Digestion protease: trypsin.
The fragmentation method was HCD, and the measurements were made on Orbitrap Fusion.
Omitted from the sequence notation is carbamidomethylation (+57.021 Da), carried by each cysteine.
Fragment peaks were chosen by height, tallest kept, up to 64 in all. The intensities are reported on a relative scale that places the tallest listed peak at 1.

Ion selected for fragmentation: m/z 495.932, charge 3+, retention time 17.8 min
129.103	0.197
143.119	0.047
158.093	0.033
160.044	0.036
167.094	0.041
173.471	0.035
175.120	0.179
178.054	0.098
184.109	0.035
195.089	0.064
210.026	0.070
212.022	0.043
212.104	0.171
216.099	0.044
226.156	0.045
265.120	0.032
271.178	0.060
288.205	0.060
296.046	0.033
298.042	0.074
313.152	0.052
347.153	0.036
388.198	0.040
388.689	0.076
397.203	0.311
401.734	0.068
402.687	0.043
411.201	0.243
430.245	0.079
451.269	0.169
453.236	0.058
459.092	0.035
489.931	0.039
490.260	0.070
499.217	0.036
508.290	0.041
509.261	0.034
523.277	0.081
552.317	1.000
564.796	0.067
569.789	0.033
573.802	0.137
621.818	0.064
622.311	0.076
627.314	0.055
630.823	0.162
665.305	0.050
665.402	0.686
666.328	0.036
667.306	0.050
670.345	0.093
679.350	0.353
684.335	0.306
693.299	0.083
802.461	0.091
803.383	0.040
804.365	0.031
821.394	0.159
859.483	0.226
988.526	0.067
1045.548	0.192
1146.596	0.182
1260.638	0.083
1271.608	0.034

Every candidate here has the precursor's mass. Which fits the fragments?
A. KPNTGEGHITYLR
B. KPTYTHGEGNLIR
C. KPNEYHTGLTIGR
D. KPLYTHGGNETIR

(A)

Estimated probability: 99%
Marked peaks:
- 175.120: y1+
- 288.205: y2+
- 451.269: y3+
- 552.317: y4+
- 665.402: y5+
- 802.461: y6+
- 401.734: y6++
- 859.483: y7+
- 430.245: y7++
- 988.526: y8+
- 1045.548: y9+
- 523.277: y9++
- 1146.596: y10+
- 573.802: y10++
- 1260.638: y11+
- 630.823: y11++
- 679.350: y12++
- 453.236: y12+++
- 226.156: b2+
- 627.314: b6+
- 684.335: b7+
- 821.394: b8+
- 411.201: b8++
- 158.093: y1-NH3+
- 271.178: y2-NH3+
- 564.796: y10-H2O++
- 621.818: y11-H2O++
- 622.311: y11-NH3++
- 670.345: y12-H2O++
- 666.328: b7-H2O+
- 667.306: b7-NH3+
- 803.383: b8-H2O+
- 804.365: b8-NH3+
- 402.687: b8-NH3++
- 509.261: b10-H2O++
- 489.931: prec-H2O+++
- 490.260: prec-NH3+++
- 167.094: int GH-CO
- 184.109: int PN-CO
- 195.089: int GH
- 212.104: int PN
- 216.099: int NT
- 265.120: int TY
- 313.152: int PNT
- 499.217: int PNTGE